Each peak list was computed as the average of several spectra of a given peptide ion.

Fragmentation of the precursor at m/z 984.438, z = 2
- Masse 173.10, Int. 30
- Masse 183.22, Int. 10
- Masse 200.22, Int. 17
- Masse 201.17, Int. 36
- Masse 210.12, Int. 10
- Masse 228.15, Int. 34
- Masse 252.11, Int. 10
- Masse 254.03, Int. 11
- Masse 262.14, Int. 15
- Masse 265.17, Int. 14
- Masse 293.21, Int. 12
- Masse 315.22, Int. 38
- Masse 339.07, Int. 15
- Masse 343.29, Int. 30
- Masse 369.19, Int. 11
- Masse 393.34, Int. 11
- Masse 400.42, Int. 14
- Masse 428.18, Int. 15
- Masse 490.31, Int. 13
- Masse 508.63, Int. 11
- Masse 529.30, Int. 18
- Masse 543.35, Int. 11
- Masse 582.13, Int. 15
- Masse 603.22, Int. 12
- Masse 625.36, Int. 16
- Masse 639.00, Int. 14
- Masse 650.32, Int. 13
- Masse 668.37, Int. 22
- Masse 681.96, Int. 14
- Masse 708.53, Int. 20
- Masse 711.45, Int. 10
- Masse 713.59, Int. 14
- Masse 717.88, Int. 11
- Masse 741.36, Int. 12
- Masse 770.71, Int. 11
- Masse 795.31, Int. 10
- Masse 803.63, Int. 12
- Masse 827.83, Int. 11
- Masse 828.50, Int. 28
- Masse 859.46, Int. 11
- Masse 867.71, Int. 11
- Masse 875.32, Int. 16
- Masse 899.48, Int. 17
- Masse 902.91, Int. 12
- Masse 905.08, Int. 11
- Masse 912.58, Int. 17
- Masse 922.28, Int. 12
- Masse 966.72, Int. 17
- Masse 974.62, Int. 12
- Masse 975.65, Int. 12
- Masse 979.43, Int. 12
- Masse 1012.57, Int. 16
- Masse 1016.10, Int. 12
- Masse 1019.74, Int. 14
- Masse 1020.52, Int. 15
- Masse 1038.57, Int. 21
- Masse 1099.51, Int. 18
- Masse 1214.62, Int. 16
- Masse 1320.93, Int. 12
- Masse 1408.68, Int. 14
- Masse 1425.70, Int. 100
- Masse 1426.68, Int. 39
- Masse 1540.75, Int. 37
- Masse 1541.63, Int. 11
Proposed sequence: TVNIDPNDSLAC(cam)SSTMDK (prob. 99%)
Elemental formula: C78H130N22O33S2 | Intensity explained: 42% | Cleavages seen: 12 of 17
Fragment ions: 183.22 (b2-H2O), 201.17 (b2), 262.14 (y2), 315.22 (b3), 393.34 (y3), 400.42 (a4), 543.35 (b5), 668.37 (y6), 713.59 (y13++), 828.50 (y7), 899.48 (y8), 1012.57 (y9), 1099.51 (y10), 1214.62 (y11), 1408.68 (y13-NH3), 1425.70 (y13), 1426.68 (y13 M+1), 1540.75 (y14), 1541.63 (y14 M+1)

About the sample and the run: The sample under study is from Zea mays. The peptide ions were fragmented by HCD. Fragment m/z values are accurate only to about 0.5.